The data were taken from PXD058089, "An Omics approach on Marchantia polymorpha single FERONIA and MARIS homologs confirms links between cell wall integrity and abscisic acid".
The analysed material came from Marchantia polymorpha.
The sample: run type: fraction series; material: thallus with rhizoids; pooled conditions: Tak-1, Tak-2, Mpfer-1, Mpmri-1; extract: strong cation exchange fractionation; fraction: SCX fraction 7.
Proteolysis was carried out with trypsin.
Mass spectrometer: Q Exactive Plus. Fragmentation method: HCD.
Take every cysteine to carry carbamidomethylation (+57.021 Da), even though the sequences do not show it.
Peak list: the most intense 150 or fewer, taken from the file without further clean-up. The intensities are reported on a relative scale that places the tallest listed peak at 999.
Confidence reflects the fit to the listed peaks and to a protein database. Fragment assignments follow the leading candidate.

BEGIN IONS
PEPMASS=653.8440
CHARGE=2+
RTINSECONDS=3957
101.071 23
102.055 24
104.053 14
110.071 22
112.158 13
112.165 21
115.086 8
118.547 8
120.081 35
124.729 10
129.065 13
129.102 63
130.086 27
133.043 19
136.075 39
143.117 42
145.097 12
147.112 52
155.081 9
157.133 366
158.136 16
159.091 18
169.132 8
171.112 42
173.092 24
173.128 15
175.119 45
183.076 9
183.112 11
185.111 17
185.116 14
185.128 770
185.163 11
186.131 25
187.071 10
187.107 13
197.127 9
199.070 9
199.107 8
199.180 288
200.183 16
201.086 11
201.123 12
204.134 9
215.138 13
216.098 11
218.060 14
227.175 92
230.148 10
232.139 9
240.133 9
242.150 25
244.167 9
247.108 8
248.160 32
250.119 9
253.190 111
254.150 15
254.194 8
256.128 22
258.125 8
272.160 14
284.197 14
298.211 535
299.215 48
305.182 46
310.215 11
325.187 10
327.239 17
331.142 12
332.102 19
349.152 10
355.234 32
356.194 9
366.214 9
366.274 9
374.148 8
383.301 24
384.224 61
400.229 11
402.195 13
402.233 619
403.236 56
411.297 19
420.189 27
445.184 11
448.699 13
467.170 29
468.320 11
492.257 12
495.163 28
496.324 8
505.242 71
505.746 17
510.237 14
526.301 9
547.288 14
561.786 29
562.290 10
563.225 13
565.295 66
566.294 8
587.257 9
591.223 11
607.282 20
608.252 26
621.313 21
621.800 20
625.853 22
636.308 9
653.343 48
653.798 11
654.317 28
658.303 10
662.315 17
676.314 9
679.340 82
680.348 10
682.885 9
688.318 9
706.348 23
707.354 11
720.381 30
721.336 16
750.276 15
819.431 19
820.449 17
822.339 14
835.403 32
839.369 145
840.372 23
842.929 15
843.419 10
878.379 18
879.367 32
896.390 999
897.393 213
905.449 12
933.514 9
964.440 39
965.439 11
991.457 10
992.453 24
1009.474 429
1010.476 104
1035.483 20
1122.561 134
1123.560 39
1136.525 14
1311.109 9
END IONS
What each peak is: y1-H2O (129.102) | y1-NH3 (130.086) | immonium C(cam) (133.043) | immonium Y (136.075) | y1 (147.112) | internal PG (155.081) | a2 (157.133) | a2+i (158.136) | b2 (185.128) | b2+i (186.131) | internal LL-CO (199.180) | internal LL-CO+i (200.183) | internal GC (218.060) | internal LL (227.175) | y2-H2O (230.148) | y2 (248.160) | internal PGT (256.128) | internal LIG (284.197) | b3 (298.211) | b3+i (299.215) | y3 (305.182) | internal IGC (331.142) | internal GCN (332.102) | a4 (383.301) | y4-H2O (384.224) | y4 (402.233) | y4+i (403.236) | b4 (411.297) | y7(2+) (420.189) | internal IGCN (445.184) | y8(2+) (448.699) | b5 (468.320) | internal GCNY (495.163) | y9(2+) (505.242) | y9(2+)+i (505.746) | y5-H2O (547.288) | y10(2+) (561.786) | y10(2+)+i (562.290) | y5 (565.295) | y5+i (566.294) | y6-NH3 (662.315) | y6 (679.340) | y6+i (680.348) | y7-NH3 (822.339) | y7 (839.369) | y7+i (840.372) | y8-H2O (878.379) | y8-NH3 (879.367) | y8 (896.390) | y8+i (897.393) | b8 (905.449) | y9-H2O (991.457) | y9-NH3 (992.453) | y9 (1009.474) | y9+i (1010.476) | y10 (1122.561) | y10+i (1123.560)
Suggested sequence: ALLIGCNYPGTK
Chance of being right: 99%
Lower-ranked matches: none close
Mass error: -1.3 ppm; Share of listed intensity explained: 79%; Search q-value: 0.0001; Precursor neutral mass: 1305.673 Da; Stretches of unproven order: A1-L2
Probably co-isolated: GLTAEDVNNAFR (2+), giving b2 (171.112) | y1 (175.119) | b3 (272.160) | y6 (720.381) | y7 (835.403) | y8 (964.440) | y9 (1035.483) | y10 (1136.525)